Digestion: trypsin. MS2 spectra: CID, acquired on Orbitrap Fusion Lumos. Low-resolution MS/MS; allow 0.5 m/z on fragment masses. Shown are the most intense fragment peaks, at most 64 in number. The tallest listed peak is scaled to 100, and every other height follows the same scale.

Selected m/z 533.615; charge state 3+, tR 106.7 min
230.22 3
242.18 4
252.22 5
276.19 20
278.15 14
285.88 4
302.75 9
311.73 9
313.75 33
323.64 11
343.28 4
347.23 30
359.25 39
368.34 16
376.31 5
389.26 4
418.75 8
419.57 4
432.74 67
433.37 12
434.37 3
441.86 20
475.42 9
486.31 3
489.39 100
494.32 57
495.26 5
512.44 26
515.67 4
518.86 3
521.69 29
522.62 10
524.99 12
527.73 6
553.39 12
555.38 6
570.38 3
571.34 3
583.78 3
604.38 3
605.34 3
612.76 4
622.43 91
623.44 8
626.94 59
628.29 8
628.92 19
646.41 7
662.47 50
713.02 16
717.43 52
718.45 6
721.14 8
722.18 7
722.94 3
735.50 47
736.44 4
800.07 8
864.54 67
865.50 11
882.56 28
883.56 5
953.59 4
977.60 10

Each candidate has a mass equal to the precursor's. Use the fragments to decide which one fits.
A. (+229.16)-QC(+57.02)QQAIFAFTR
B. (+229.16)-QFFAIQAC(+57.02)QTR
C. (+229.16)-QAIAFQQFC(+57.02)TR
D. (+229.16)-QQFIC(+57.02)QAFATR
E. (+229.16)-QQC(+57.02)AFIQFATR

E fits best. Matched b and y ions: 4 for A, 2 for B, 1 for C, 4 for D and 15 for E.

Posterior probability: 0.99
Annotated peaks: b6++ 489.39, y5+ 622.43, b5+ 864.54, b5++ 432.74, b8++ 626.94, y4+ 494.32, b4+ 717.43, b9++ 662.47, y6+ 735.50, b4++ or y6-H2O++ 359.25, y3+ 347.23, y7+ 882.56, y7++ 441.86, y2+ 276.19, y6++ 368.34, b10++ 713.02, b7++ 553.39, b5+ isotope 865.50, b6+ 977.60, y5++ 311.73, y5-H2O++ 302.75, b3-H2O+ 628.29, y5+ isotope 623.44, b3+ 646.41, y4+ isotope 495.26, y7+ isotope 883.56, y6+ isotope 736.44, y8+ 953.59, y5-H2O+ 604.38, b2+ 486.31